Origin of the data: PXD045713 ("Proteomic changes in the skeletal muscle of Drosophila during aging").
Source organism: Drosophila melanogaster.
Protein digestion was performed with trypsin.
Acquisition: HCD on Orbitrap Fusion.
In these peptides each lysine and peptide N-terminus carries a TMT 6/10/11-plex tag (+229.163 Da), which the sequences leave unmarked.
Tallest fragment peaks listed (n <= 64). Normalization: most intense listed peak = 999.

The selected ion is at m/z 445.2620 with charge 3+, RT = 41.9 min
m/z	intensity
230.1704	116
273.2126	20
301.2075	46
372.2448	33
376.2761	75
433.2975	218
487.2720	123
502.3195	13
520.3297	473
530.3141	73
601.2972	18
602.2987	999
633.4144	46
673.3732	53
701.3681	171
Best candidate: AADDVISGK (very strong)
PTMs: only the fixed ones | Monoisotopic mass: 1332.7655 Da | Matched intensity: 96% | Backbone bonds with an ion: 8 of 8 | Measured neutral mass: 1332.764 Da
Fragment matches:
230.1704	116	whole tag
273.2126	20	a1
301.2075	46	b1
372.2448	33	b2
376.2761	75	y1
433.2975	218	y2
487.2720	123	b3
502.3195	13	y3-H2O
520.3297	473	y3
530.3141	73	unassigned
601.2972	18	unassigned
602.2987	999	b4
633.4144	46	y4
673.3732	53	a5
701.3681	171	b5